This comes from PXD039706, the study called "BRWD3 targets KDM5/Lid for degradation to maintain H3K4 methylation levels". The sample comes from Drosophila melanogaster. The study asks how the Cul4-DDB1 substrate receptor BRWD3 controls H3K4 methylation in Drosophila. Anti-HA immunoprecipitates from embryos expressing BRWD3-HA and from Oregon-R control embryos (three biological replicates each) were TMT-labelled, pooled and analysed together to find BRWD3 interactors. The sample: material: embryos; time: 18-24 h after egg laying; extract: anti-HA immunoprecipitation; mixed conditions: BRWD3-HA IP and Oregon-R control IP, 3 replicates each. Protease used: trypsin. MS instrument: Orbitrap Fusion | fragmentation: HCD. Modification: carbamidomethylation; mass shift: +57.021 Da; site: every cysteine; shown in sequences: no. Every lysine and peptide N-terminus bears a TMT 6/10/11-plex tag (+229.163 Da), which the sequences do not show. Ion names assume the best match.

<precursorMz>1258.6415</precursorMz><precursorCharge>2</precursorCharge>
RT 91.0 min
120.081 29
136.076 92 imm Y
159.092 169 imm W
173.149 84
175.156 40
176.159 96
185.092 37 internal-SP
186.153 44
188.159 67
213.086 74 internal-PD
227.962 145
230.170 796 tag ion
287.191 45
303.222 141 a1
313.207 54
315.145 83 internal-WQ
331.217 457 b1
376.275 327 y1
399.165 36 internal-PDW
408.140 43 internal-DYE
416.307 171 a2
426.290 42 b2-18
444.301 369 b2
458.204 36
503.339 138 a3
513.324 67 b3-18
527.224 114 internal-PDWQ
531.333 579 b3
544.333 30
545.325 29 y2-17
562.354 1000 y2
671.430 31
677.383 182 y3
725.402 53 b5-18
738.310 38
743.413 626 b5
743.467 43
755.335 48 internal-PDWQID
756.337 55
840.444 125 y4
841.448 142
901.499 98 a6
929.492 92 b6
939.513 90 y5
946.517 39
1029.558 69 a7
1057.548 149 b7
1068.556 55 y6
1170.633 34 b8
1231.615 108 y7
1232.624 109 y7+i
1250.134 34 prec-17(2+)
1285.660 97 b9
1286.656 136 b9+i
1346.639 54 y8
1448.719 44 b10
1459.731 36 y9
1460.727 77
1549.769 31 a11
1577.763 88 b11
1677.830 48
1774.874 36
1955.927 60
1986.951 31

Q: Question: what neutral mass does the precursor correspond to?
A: The m/z less the proton mass (1.00728), all multiplied by 2, is 2515.268 Da.

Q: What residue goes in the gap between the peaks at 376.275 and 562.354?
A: gap=186.079; residue=tryptophan (W); residue mass=186.079

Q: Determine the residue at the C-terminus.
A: Residue: lysine (K).

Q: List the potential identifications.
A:
* TLSPDWQIDYEVYDWK 99%

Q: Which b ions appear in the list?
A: b1, b2, b3, b5, b6, b7, b8, b9, b10 and b11.

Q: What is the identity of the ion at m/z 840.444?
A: m/z 840.444, ion y4, the last 4 residues (YDWK), charge 1+.

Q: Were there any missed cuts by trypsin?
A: No site was missed.